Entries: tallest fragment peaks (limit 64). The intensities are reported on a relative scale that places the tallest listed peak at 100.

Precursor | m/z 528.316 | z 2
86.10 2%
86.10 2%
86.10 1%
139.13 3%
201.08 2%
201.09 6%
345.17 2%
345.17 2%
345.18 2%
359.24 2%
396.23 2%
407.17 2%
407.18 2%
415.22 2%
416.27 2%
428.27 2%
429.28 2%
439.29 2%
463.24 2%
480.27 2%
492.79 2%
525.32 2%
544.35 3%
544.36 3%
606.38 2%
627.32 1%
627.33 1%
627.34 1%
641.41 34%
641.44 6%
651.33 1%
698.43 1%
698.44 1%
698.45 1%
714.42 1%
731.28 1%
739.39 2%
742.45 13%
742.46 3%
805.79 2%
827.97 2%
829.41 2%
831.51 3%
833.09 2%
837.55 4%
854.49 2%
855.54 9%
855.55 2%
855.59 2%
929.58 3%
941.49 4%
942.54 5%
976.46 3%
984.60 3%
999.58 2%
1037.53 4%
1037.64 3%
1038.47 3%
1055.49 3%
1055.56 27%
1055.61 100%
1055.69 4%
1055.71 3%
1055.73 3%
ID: AEITPKGRAL
Chance of being right: 99%
Mods: none
Formula: C46H82N14O14
Cleavages seen: 7 of 9
Protein match: Transcription and mRNA export factor ENY2 (ENY2, Q9NPA8)
Organism: Homo sapiens
Observed mass: 1054.617 Da
Residues the ladder does not order: R8-L10
Fragment annotation:
359.24 → y3
416.27 → y4
544.36 → y5
641.41 → y6
742.45 → y7
855.54 → y8
428.27 → y8++
984.60 → y9
492.79 → y9++
201.09 → b2
415.22 → b4
837.55 → y8-H2O
86.10 → imm L/I

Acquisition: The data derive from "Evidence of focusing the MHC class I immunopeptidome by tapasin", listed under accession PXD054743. Derived from Homo sapiens. Sample details: strain: LCL 721.220; material: B-lymphoblast cell line; genotype: HLA-B*44:02 with tapasin; extract: MHC class I immunoaffinity purified peptides, acid eluted; fraction: 8. No protease step here; the peptides were measured undigested. The mass spectrometer was TripleTOF 5600.